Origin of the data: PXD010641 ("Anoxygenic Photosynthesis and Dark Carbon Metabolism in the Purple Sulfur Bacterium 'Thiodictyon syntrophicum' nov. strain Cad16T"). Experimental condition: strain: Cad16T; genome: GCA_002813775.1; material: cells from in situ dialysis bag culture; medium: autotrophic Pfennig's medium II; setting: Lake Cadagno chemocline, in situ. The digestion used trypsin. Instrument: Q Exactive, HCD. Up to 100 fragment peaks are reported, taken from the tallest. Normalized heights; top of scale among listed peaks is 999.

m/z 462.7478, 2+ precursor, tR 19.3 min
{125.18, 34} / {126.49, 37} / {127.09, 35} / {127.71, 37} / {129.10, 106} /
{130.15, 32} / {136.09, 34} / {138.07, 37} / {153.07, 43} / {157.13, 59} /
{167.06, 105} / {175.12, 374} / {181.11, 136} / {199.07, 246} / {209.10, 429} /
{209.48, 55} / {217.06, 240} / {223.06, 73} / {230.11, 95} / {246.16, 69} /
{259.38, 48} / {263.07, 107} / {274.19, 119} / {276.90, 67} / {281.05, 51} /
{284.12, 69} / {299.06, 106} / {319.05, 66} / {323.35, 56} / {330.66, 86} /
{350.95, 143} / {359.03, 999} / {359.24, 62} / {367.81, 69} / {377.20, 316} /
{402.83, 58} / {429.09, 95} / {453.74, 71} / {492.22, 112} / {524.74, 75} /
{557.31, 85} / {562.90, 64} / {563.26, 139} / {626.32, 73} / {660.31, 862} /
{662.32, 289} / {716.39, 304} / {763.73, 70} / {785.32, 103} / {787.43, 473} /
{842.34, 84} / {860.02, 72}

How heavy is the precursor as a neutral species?
The value is 923.481 Da, the product of (m/z − 1.00728) and 2.

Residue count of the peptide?
It has 8 residues.

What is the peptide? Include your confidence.
HAIEDLAR (very strong)

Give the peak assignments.
175.12 = y1+, 181.11 = a2+, 209.10 = b2+, 246.16 = y2+, 359.24 = y3+, 453.74 = parent-H2O++, 716.39 = y6+, 787.43 = y7+
Further peaks fit a co-eluting peptide: M[Oxidation]DPADMAR, 2+, precursor 461.69. Ions: 263.07 = b2+, 377.20 = y3+, 492.22 = y4+, 563.26 = y5+, 660.31 = y6+